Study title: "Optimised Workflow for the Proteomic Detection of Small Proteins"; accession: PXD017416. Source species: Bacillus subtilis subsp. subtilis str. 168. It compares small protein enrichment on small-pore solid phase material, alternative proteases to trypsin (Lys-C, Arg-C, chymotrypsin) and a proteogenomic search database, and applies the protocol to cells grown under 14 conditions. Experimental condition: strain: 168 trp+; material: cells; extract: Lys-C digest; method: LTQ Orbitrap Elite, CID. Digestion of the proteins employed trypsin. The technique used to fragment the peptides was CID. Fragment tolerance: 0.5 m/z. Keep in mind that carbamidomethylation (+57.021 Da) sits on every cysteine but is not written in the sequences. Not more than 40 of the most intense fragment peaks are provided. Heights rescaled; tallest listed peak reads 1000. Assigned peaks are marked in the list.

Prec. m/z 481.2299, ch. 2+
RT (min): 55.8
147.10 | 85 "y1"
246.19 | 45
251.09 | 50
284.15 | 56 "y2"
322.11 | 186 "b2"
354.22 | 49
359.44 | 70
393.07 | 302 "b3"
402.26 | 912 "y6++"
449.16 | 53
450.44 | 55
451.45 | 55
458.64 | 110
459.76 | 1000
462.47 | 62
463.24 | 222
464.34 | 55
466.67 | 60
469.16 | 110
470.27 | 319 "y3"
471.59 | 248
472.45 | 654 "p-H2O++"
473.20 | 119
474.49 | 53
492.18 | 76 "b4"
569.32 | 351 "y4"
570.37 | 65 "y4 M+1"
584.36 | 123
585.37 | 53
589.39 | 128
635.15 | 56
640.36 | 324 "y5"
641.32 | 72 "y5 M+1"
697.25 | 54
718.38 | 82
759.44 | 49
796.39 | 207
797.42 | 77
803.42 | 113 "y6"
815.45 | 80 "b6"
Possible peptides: {"[Carbamyl]-DYAVWHK": "favoured, 80%"}